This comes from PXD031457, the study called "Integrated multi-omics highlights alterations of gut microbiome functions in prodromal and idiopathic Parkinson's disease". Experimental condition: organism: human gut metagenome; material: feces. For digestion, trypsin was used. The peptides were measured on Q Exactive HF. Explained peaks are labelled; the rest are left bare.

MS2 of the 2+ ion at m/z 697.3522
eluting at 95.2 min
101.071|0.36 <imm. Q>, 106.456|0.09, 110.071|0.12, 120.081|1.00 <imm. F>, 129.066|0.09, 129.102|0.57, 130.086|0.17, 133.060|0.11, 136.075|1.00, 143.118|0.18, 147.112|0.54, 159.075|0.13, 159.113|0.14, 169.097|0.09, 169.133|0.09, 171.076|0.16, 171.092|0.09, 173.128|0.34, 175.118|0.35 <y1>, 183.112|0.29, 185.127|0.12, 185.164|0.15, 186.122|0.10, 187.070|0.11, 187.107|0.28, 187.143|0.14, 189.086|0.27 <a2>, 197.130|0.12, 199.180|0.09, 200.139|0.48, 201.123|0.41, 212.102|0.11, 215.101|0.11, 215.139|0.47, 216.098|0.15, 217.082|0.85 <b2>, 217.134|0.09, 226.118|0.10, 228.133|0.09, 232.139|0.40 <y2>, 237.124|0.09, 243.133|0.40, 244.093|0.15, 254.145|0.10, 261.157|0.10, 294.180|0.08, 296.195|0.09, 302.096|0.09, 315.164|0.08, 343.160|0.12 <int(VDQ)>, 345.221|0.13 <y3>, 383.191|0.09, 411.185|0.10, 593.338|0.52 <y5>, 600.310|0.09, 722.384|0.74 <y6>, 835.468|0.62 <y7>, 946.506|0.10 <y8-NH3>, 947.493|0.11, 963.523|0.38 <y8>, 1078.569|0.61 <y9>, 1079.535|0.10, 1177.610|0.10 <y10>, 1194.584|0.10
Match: TDVDQLETFIGR - confident
PTMs: none
Precursor error: +1.0 ppm
Bond coverage: 9 of 11
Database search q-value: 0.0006
Precursor neutral mass: 1392.690 Da
Order not shown by the fragments: T1-D2, T8-F9